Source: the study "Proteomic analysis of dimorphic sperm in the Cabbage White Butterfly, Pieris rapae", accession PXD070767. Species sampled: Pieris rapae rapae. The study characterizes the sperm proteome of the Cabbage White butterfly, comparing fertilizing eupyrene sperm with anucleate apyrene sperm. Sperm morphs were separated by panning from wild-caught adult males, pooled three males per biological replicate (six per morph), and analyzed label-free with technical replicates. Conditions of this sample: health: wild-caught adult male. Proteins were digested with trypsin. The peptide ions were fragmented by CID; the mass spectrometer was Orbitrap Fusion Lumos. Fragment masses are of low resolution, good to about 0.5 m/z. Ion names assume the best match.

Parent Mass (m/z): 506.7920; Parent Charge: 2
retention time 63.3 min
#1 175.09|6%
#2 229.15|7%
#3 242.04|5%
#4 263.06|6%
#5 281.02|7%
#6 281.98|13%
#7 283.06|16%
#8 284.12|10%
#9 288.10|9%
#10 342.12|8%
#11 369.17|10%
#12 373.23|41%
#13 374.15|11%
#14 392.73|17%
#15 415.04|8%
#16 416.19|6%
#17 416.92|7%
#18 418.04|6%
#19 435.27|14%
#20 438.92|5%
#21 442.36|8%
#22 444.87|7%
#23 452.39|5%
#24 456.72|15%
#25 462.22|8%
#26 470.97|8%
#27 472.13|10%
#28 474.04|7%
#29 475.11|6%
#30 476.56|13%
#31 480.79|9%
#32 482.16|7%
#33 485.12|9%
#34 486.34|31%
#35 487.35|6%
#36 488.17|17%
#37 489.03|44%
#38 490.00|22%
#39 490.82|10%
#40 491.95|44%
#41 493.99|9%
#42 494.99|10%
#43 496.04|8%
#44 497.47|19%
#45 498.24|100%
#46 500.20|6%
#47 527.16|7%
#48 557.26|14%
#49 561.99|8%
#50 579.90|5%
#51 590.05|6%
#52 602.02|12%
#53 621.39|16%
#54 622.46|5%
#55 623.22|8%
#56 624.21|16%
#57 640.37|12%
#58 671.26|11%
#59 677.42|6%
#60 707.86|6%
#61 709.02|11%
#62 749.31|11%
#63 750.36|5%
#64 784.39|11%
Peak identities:
175.09  y1 +R
373.23  y3 +PT
486.34  y4 +L
557.26  y5 +A
671.26  y6 +N
784.39  y7 +L
392.73  y7^2
229.15  b2 +ID
342.12  b3 +L
527.16  b5 +NA
640.37  b6 +L
623.22  b6-NH3
498.24  prec-H2O^2
374.15  y3 M+1
487.35  y4 M+1
Match: IDLNALPTR
Confidence: confident
Calculated mass: 1011.5713 Da; Mass error: -1.8 ppm; Backbone bonds with an ion: 6 of 8; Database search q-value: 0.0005; Observed mass: 1011.569 Da